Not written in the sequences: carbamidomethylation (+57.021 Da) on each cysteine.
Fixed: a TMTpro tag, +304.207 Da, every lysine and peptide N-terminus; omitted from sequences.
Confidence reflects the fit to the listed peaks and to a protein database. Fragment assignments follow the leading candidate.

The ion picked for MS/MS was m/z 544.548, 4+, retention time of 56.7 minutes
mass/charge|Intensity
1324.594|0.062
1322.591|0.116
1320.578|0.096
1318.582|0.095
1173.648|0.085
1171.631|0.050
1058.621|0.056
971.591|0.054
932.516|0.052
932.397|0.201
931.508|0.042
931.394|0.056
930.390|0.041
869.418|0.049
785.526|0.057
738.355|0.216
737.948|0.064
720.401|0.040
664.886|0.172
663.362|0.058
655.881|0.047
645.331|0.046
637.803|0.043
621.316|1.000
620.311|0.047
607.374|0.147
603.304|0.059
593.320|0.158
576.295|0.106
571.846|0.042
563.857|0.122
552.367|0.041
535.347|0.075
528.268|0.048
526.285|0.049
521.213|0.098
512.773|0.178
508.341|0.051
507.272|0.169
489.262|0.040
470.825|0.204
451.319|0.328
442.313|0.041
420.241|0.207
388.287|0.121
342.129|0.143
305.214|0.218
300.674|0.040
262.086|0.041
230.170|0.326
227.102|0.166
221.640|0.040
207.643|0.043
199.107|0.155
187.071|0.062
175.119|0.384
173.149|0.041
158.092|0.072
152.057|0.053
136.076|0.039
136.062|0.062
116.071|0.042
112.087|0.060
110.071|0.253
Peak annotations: y1+ = 451.319, y2++ = 442.313, y3++ = 470.825, y4++ = 535.347, y5++ = 563.857, y6++ = 607.374, y7++ = 664.886, b1+ = 420.241, b2+ = 507.272, b3+ = 621.316, y7-H2O++ = 655.881, y8-H2O++ = 720.401, b2-H2O+ = 489.262, b3-H2O+ = 603.304, a3+ = 593.320, internal-PED = 342.129, intact tag = 305.214
Leading candidate: DSNPEDSGEGKK
Conf.: 0.99
Mods: only the fixed ones | Calculated mass: 2174.1637 Da | Matched intensity: 43% | Backbone bonds with an ion: 10 of 11 | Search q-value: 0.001

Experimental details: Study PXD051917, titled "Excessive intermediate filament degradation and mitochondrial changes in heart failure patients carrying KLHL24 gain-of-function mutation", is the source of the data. This one is from Homo sapiens. Digest: trypsin. How were the spectra acquired? On Orbitrap Exploris 480, using HCD.